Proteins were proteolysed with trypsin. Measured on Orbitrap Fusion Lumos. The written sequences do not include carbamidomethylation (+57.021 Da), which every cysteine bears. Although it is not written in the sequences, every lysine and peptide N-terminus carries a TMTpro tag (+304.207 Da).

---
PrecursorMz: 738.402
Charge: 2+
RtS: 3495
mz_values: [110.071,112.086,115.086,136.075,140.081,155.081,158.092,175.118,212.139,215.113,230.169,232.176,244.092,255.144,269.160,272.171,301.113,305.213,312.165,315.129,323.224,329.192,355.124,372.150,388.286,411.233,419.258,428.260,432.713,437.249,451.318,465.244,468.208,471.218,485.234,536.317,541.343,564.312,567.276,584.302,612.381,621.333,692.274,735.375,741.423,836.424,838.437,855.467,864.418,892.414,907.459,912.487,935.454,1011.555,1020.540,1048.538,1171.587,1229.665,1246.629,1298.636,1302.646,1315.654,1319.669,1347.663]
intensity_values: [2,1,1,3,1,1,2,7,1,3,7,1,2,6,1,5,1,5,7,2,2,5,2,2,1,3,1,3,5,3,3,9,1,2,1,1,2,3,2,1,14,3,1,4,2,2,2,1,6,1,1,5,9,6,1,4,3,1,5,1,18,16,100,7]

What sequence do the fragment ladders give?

Converting the precursor at m/z 738.402 (2+) to neutral mass gives 1474.789 Da.

Start at 19.018 (water plus a proton) and follow the y series from the C-terminus:
y1 175.118: +156.100 = R
y2 272.171: +97.053 = P
y3 329.192: +57.021 = G
y4 428.260: +99.068 = V
y5 541.343: +113.083 = L/I
y6 612.381: +71.038 = A
y7 741.423: +129.042 = E
y8 855.467: +114.044 = N
y9 912.487: +57.020 = G
y10 1011.555: +99.068 = V
Remaining mass between the last y ion and MH+: 464.24 = C(+57.02) with the terminal +304.21

b series from the N-terminal end, starting value H+ (1.007):
b1 465.244: +464.237 = C(+57.02) with the terminal +304.21
b2 564.312: +99.068 = V
b3 621.333: +57.021 = G
b4 735.375: +114.042 = N
b5 864.418: +129.043 = E
b6 935.454: +71.036 = A
b7 1048.538: +113.084 = L/I

The sequence assigned to this spectrum is CVGNEALVGPR, and its computed mass is 1474.789 Da. Note that the steps do not separate L from I.

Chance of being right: 0.99
Ions assigned: 175.118 y1 +R, 272.171 y2 +P, 329.192 y3 +G, 428.260 y4 +V, 541.343 y5 +L, 612.381 y6 +A, 741.423 y7 +E, 855.467 y8 +N, 912.487 y9 +G, 1011.555 y10 +V, 465.244 b1 +C, 564.312 b2 +V, 621.333 b3 +G, 735.375 b4 +N, 864.418 b5 +E, 935.454 b6 +A, 1048.538 b7 +L, 158.092 y1-NH3, 255.144 y2-NH3, 312.165 y3-NH3, 411.233 y4-NH3, 838.437 y8-NH3, 437.249 a1, 536.317 a2, 836.424 a5, 907.459 a6, 1020.540 a7, 301.113 internal-GNE, 315.129 internal-NEA, 372.150 internal-GNEA, 112.086 imm(R-NH3), 305.213 cleaved tag